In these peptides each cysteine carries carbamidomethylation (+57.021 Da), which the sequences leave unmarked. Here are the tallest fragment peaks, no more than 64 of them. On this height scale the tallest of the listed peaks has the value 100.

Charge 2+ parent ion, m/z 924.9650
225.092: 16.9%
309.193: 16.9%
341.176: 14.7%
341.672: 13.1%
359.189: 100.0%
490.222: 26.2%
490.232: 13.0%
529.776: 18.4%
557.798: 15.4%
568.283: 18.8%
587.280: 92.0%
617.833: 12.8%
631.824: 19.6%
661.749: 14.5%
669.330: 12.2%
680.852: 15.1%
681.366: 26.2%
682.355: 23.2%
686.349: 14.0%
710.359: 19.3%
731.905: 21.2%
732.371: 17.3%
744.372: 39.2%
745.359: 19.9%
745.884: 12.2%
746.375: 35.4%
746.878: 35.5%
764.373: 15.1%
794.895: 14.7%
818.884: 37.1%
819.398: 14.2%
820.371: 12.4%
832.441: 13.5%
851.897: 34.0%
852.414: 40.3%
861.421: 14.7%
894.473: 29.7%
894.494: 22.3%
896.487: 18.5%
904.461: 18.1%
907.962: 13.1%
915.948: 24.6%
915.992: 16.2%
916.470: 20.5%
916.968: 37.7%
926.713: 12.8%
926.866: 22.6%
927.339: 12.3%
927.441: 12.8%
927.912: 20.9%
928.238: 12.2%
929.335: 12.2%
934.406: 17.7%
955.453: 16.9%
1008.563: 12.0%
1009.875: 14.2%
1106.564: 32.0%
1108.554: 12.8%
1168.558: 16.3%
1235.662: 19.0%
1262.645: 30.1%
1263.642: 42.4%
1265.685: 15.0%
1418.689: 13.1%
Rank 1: VLMSHLGRPDGVPMPDK
Confidence: high
Elemental formula: C80H133N23O23S2
Error: -12.5 ppm
Backbone bonds with an ion: 10 of 16
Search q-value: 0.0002
Precursor neutral mass: 1847.915 Da
Termini: one end was not made by the enzyme
Ion assignments: y3 +PDK at 359.189 | y4 +M at 490.232 | y5 +P at 587.280 | y6 +V at 686.349 | y9 +PDG at 955.453 | y11 +GR at 1168.558 | y13 +HL at 1418.689 | y15++ +MS at 818.884 | b5 at 568.283 | b6 +L at 681.366 | b8 +GR at 894.494 | b10 +PD at 1106.564 | b12 +GV at 1262.645 | b12++ at 631.824 | b14++ +PM at 745.884 | y3-H2O at 341.176 | y6-NH3 at 669.330 | y12-H2O at 1263.642 | y14-H2O++ at 744.372 | precursor-H2O++ at 915.948 | precursor-NH3++ at 916.470 | precursor-NH3++ isotope at 916.968

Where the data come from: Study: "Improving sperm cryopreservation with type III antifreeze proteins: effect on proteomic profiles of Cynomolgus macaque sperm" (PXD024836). The sample: organism: Macaca fascicularis; material: sperm. Protein digestion was performed with trypsin. Note that the instrument was timsTOF Pro.